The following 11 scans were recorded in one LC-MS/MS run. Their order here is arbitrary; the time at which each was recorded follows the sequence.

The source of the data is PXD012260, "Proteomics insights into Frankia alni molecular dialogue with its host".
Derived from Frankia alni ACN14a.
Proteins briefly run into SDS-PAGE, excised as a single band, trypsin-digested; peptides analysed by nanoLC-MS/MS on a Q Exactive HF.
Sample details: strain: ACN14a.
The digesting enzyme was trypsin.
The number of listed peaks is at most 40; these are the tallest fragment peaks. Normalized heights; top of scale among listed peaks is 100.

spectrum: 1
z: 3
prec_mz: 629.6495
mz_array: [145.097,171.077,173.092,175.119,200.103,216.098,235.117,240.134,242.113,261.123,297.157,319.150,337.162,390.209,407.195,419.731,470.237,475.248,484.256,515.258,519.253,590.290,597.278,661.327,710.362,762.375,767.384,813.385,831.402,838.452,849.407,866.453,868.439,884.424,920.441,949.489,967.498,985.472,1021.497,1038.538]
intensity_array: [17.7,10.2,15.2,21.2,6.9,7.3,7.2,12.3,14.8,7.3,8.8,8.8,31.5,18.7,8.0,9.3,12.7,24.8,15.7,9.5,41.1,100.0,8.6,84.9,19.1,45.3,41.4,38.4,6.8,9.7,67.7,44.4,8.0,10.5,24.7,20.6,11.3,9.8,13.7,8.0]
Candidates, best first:
#1 AQHPYLGVTASTAAENTR 0.99
Identified fragments:
590.290 → y5
661.327 → y6
849.407 → y8
762.375 → y7
866.453 → b8
767.384 → b7
519.253 → y4
337.162 → b3
475.248 → b9-H2O²⁺
920.441 → y9
175.119 → y1
949.489 → b9-H2O
710.362 → b6
390.209 → y3
145.097 → int(TA-CO)
484.256 → b9²⁺
173.092 → int(TA)
1021.497 → y10
967.498 → b9
838.452 → a8
319.150 → b3-H2O
597.278 → b5
1038.538 → b10
216.098 → int(NT)
261.123 → int(PY)
235.117 → int(HP)
200.103 → b2
831.402 → y8-H2O
RT: 27.5 min

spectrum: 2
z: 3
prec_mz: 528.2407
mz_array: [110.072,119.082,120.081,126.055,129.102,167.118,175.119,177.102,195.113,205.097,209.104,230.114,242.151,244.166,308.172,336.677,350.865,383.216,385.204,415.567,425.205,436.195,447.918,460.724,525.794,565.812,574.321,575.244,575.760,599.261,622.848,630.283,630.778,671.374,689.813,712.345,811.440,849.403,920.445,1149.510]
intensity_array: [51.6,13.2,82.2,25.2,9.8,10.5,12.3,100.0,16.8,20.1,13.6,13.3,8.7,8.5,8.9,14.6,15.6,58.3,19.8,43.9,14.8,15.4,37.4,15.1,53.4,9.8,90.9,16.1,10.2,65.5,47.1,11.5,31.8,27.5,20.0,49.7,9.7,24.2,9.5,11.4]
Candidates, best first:
#1 GFTQNDAHIYC[Carbamidomethyl]TR 0.99
Identified fragments:
177.102 → a2
120.081 → immonium F
599.261 → y4
110.072 → immonium H
712.345 → y5
630.778 → y10-NH3²⁺
849.403 → y6
205.097 → b2
689.813 → y11²⁺
436.195 → y3
460.724 → y7²⁺
425.205 → y6²⁺
209.104 → int(AH)
230.114 → int(TQ)
175.119 → y1
630.283 → y10-H2O²⁺
1149.510 → y9
920.445 → y7
RT: 25.8 min

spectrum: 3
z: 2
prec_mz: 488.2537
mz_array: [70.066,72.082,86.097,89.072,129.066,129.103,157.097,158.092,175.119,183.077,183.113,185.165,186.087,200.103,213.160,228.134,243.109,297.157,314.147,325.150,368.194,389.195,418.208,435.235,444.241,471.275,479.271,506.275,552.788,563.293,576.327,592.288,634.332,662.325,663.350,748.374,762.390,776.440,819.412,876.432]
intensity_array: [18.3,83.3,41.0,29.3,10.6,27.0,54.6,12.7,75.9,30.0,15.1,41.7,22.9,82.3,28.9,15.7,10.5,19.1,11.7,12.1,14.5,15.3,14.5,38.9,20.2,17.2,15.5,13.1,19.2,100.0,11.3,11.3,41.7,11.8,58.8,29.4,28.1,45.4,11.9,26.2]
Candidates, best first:
#1 VGANAGAPYR 0.99
Identified fragments:
563.293 → y5
72.082 → immonium V
200.103 → int(AGA)
175.119 → y1
157.097 → b2
634.332 → y6
435.235 → y3
748.374 → y7
129.103 → a2
876.432 → y9
186.087 → int(AN)
297.157 → int(AGAP)
70.066 → immonium P
228.134 → b3
418.208 → y3-NH3
506.275 → y4
158.092 → y1-NH3
325.150 → b4-NH3
819.412 → y8
314.147 → int(GANA)
129.066 → int(GA)
243.109 → int(GAN)
RT: 16.7 min

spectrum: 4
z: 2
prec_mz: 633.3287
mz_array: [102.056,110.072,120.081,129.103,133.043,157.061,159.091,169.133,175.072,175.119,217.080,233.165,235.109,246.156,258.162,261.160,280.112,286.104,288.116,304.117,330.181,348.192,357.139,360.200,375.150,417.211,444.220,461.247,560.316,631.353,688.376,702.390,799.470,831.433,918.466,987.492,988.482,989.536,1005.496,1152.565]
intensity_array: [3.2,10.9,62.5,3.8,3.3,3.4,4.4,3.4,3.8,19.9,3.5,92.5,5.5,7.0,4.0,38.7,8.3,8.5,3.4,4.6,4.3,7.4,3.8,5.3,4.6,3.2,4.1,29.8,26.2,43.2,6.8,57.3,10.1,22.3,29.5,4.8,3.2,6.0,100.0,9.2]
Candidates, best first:
#1 LFSSEAAVTNAR 0.99
Identified fragments:
1005.496 → y10
233.165 → a2
120.081 → immonium F
702.390 → y7
631.353 → y6
261.160 → b2
461.247 → y4
918.466 → y9
560.316 → y5
831.433 → y8
175.119 → y1
1152.565 → y11
348.192 → b3
246.156 → y2
235.109 → int(FS)
360.200 → y3
987.492 → y10-H2O
375.150 → int(SSEA)
330.181 → b3-H2O
444.220 → y4-NH3
175.072 → int(SS)
217.080 → int(SE)
288.116 → int(SEA)
157.061 → int(SS-H2O)
417.211 → b4-H2O
102.056 → immonium E
RT: 31.7 min

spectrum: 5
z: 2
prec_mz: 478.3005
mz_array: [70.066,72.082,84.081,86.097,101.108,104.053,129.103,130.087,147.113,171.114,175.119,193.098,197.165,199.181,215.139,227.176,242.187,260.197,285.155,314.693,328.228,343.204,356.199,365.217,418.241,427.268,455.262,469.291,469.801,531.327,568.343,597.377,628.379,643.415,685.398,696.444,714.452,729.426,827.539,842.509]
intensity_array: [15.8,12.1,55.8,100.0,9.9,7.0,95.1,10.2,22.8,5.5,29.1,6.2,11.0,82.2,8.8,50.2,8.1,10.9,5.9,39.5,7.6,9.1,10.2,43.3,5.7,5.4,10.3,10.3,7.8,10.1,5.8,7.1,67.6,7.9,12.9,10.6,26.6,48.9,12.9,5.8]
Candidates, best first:
#1 IITPLKDR 0.99
Identified fragments:
86.097 → immonium L/I
199.181 → a2
628.379 → y5
84.081 → immonium K-NH3
227.176 → b2
729.426 → y6
365.217 → y6²⁺
314.693 → y5²⁺
175.119 → y1
70.066 → immonium P
469.291 → precursor-H2O²⁺
531.327 → y4
101.108 → immonium K
215.139 → int(IT)
242.187 → int(LK)
842.509 → y7
418.241 → y3
RT: 23.1 min

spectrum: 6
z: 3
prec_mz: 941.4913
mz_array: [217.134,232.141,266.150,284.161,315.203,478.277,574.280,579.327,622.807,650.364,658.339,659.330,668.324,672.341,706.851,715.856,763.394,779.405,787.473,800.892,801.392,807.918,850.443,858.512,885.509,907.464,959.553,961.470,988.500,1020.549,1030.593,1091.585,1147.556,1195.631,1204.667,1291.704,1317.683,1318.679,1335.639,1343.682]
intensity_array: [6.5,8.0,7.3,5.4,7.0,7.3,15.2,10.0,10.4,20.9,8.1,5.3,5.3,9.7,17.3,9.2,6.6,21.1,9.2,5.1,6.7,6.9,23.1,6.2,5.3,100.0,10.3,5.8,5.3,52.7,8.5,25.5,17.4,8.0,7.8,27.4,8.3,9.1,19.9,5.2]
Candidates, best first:
#1 STPFGSLDRPYNPVSLALGAEATFVGR 0.99
Identified fragments:
907.464 → y9
1020.549 → y10
1291.704 → y13
1091.585 → y11
850.443 → y8
779.405 → y7
650.364 → y6
1335.639 → b12
579.327 → y5
672.341 → b7-H2O
1317.683 → y25²⁺
1195.631 → y23²⁺
232.141 → y2
1204.667 → y12
266.150 → int(PVS-H2O)
478.277 → y4
801.392 → b15-NH3²⁺
961.470 → b9
284.161 → int(PVS)
668.324 → b12²⁺
800.892 → b15-H2O²⁺
RT: 59.2 min

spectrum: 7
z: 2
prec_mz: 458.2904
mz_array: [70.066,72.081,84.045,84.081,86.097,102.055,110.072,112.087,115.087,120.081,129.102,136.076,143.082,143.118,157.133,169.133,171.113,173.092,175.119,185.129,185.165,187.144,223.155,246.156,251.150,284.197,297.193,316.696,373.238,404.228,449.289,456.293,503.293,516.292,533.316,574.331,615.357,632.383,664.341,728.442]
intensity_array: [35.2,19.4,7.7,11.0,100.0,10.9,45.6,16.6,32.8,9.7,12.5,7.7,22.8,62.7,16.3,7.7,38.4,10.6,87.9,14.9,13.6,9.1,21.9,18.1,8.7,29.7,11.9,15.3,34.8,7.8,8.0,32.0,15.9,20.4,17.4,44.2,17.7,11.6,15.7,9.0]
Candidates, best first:
#1 GILVTTRR 0.99
Identified fragments:
86.097 → immonium L/I
175.119 → y1
143.118 → a2
171.113 → b2
373.238 → y6²⁺
284.197 → b3
516.292 → y4-NH3
72.081 → immonium V
615.357 → y5-NH3
533.316 → y4
112.087 → immonium R-NH3
316.696 → y5²⁺
632.383 → y5
728.442 → y6-NH3
449.289 → precursor-H2O²⁺
RT: 18.7 min

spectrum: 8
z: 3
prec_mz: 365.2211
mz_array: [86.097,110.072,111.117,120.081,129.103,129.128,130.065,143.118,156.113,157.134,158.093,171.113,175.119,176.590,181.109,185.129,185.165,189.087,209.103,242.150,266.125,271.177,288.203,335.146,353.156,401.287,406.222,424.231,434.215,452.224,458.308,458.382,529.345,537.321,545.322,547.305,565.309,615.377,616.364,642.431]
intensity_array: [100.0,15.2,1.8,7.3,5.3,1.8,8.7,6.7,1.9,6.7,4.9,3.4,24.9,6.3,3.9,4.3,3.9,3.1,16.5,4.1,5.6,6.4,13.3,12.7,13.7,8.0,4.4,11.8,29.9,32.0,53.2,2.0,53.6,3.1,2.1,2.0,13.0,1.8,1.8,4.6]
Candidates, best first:
#1 HAGSVLAGLLR 0.99
Identified fragments:
86.097 → immonium L/I
529.345 → y5
458.308 → y4
452.224 → b5
434.215 → b5-H2O
175.119 → y1
209.103 → b2
110.072 → immonium H
353.156 → b4
288.203 → y2
565.309 → b6
335.146 → b4-H2O
424.231 → a5
401.287 → y3
143.118 → int(GL-CO)
157.134 → int(LA-CO)
271.177 → y2-NH3
266.125 → b3
158.093 → y1-NH3
642.431 → y6
185.129 → int(LA)
242.150 → int(LAG)
181.109 → a2
171.113 → int(GL)
RT: 42.3 min

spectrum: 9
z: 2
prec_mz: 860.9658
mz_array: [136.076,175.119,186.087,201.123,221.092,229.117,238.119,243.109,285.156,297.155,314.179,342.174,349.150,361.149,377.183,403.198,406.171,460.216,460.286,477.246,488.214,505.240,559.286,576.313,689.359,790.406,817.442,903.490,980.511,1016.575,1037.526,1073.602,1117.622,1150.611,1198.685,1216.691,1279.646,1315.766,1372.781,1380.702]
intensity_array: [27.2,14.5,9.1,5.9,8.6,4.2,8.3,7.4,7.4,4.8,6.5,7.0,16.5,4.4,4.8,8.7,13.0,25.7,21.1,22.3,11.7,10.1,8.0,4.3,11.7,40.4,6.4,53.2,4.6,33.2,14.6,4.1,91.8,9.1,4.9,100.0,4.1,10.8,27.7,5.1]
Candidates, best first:
#1 YGQGVVTLLTNDTLAR 0.99
Identified fragments:
1216.691 → y11
1117.622 → y10
903.490 → y8
790.406 → y7
1016.575 → y9
1372.781 → y13
136.076 → immonium Y
477.246 → a5
460.286 → y4
349.150 → b3
175.119 → y1
406.171 → b4
488.214 → b5-NH3
689.359 → y6
1315.766 → y12
505.240 → b5
186.087 → int(GQ)
221.092 → b2
285.156 → int(QGV)
243.109 → int(GQG)
201.123 → int(VT)
1198.685 → y11-H2O
Apparently also in the isolation window: EVLTELGYGETEILR (2+), giving b2 229.117, y7 817.442, y8 980.511, y9 1037.526, y10 1150.611, y11 1279.646, y12 1380.702
RT: 54.9 min

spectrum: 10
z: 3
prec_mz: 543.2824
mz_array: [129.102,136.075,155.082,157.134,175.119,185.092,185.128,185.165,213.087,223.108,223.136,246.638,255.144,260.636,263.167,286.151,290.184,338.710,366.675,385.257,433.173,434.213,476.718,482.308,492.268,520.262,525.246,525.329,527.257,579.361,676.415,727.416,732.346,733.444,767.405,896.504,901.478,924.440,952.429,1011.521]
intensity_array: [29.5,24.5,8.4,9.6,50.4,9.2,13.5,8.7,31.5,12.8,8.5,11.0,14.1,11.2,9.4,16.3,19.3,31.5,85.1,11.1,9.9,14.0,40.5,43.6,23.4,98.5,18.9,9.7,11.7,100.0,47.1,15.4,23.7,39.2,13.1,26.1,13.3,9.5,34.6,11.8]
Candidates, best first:
#1 [Acetyl]-SRPHPDYGPPPPLR 0.99
Identified fragments:
579.361 → y5
520.262 → b4
366.675 → b6²⁺
175.119 → y1
676.415 → y6
482.308 → y4
476.718 → b8²⁺
733.444 → y7
952.429 → b8
338.710 → y6²⁺
213.087 → int(PD)
896.504 → y8
136.075 → immonium Y
732.346 → b6
492.268 → a4
290.184 → y5²⁺
525.246 → b9²⁺
286.151 → b2
1011.521 → y9
260.636 → b4²⁺
385.257 → y3
433.173 → int(PDYG)
185.092 → int(PD-CO)
155.082 → int(GP)
RT: 30.2 min

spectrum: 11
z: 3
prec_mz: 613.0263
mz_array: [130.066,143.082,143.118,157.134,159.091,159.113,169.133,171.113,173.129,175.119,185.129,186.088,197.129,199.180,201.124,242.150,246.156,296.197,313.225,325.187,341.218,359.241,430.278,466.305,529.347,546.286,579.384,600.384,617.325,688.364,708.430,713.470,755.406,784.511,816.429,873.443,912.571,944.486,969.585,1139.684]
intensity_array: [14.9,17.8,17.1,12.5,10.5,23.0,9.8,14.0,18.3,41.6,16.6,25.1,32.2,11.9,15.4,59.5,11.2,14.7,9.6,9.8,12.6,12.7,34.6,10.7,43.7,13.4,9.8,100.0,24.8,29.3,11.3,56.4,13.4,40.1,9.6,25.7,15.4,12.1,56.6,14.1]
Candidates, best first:
#1 AAVVTGAGAGIGQAIAVALAR 0.99
Identified fragments:
600.384 → y6
242.150 → b3
969.585 → y10
713.470 → y7
529.347 → y5
175.119 → y1
784.511 → y8
430.278 → y4
186.088 → int(GQ)
173.129 → int(VT-CO)
143.082 → b2
143.118 → int(AV-CO)
185.129 → int(AI)
912.571 → y9
201.124 → int(VT)
1139.684 → y12
171.113 → int(AV)
755.406 → b10
359.241 → y3
341.218 → b4
157.134 → int(AI-CO)
246.156 → y2
313.225 → a4
Apparently also in the isolation window: SVPVVVALEAGGAAAEELR (3+), giving y4 546.286, y5 617.325, y6 688.364, y9 873.443, y10 944.486
RT: 57.6 min